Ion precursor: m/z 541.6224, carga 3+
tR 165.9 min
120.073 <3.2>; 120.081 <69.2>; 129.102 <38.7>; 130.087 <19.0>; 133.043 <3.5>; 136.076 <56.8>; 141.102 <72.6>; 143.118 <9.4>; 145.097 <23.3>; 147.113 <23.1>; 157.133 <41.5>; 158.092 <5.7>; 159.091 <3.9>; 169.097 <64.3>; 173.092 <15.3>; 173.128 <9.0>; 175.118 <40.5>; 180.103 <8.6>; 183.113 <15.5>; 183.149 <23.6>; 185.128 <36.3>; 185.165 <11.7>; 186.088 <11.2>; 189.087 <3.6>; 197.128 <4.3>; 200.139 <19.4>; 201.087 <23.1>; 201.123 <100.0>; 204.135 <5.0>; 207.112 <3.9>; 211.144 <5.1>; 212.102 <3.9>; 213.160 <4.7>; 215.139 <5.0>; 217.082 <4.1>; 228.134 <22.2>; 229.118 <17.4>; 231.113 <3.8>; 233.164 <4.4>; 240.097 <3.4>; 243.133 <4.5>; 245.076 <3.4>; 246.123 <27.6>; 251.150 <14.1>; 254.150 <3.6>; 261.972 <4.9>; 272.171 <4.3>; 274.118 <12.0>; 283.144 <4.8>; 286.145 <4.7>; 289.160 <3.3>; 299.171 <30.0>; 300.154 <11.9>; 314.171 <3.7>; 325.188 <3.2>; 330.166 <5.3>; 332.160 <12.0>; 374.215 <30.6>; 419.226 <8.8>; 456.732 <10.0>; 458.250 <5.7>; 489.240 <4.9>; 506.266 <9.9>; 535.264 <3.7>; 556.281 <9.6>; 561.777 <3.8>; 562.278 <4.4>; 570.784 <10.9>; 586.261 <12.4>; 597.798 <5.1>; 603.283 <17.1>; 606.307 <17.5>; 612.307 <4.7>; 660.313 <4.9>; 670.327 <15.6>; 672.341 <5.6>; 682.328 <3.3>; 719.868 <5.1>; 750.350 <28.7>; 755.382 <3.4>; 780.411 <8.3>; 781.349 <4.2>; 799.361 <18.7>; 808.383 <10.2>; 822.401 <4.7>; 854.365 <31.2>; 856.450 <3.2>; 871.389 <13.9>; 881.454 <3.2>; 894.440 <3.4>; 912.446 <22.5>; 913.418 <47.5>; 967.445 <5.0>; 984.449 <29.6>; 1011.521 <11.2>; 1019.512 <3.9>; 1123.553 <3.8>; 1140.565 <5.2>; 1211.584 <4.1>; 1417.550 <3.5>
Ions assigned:
m/z 129.102: y1-H2O
m/z 130.087: y1-NH3
m/z 147.113: y1
m/z 157.133: a2
m/z 173.092: y4-NH3^2
m/z 185.128: b2
m/z 204.135: y2
m/z 299.171: b3
m/z 300.154: internal AEV
m/z 314.171: internal LAE
m/z 419.226: y5
m/z 456.732: y9^2
m/z 506.266: y10^2
m/z 556.281: y6
m/z 561.777: y11-H2O^2
m/z 562.278: y11-NH3^2
m/z 570.784: y11^2
m/z 597.798: y12-NH3^2
m/z 606.307: y12^2
m/z 670.327: y7
m/z 719.868: y14^2
m/z 755.382: y15^2
m/z 781.349: y8-H2O
m/z 799.361: y8
m/z 894.440: y9-H2O
m/z 912.446: y9
m/z 1011.521: y10
m/z 1123.553: y11-NH3
m/z 1140.565: y11
m/z 1211.584: y12
Putative peptide: LANLAEVIENHGGTGK (0.99)
Modifications: none
Theoretical neutral mass: 1621.8424 Da
Explained intensity: 28%
Backbone bonds with an ion: 13 of 15
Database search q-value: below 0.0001
Source protein: Tetratricopeptide SHNi-TPR domain-containing protein (TRIADDRAFT_64051, B3S1D0)
Observed mass: 1621.845 Da

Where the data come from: organism=Trichoplax sp. H2. Sample conditions: material: whole animals. Protein digestion was performed with trypsin. Precursors were fragmented using HCD; instrument: Q Exactive.